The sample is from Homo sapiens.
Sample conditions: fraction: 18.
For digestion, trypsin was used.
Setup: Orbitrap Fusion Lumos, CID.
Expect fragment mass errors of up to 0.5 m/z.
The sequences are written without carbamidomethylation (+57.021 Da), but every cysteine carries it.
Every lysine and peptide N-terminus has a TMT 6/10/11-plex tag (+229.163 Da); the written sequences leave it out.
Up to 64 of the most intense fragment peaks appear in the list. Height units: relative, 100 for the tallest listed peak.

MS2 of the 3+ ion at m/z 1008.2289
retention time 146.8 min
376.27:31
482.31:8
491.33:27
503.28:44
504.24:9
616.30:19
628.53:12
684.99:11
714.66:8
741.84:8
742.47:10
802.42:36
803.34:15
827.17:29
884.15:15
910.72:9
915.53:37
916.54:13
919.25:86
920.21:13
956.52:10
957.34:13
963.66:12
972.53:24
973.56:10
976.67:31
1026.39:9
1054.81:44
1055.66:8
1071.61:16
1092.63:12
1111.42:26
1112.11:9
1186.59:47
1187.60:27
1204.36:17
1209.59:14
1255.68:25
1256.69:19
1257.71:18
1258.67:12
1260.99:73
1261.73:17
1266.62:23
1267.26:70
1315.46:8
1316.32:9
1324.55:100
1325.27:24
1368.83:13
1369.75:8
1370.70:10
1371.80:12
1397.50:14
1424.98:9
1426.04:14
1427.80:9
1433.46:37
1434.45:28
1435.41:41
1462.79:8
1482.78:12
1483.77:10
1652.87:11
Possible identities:
* GTDLWLGVDALGLNIYEKDDK - 99%
PTMs: only the fixed ones
Molecular formula: C129[13C]12H223N28[15N]3O41
Mass error: +0.6 ppm
Protein match: Ezrin (EZR, P15311)
Position in protein: 213-233
Taxon: Homo sapiens
Measured neutral mass: 3021.665 Da
Order not fixed by the main ion series: G1-D3, A10-L11, N14-I15
Ions assigned:
  376.27 y1
  491.33 y2
  963.66 y4
  482.31 y4++
  1092.63 y5
  1255.68 y6
  628.53 y6++
  1482.78 y8
  1652.87 y10
  827.17 y10++
  919.25 y12++
  976.67 y13++
  1026.39 y14++
  1054.81 y15++
  1111.42 y16++
  1204.36 y17++
  1260.99 y18++
  503.28 b3
  616.30 b4
  802.42 b5
  915.53 b6
  972.53 b7
  1071.61 b8
  1186.59 b9
  1370.70 b11
  1427.80 b12
  714.66 b12++
  1209.59 b18++
  1266.62 b19++
  1324.55 b20++
  1368.83 y7 or y20++
  504.24 b3 13C
  803.34 b5 13C
  916.54 b6 13C
  973.56 b7 13C
  1187.60 b9 13C
  1256.69 y6 13C
  1483.77 y8 13C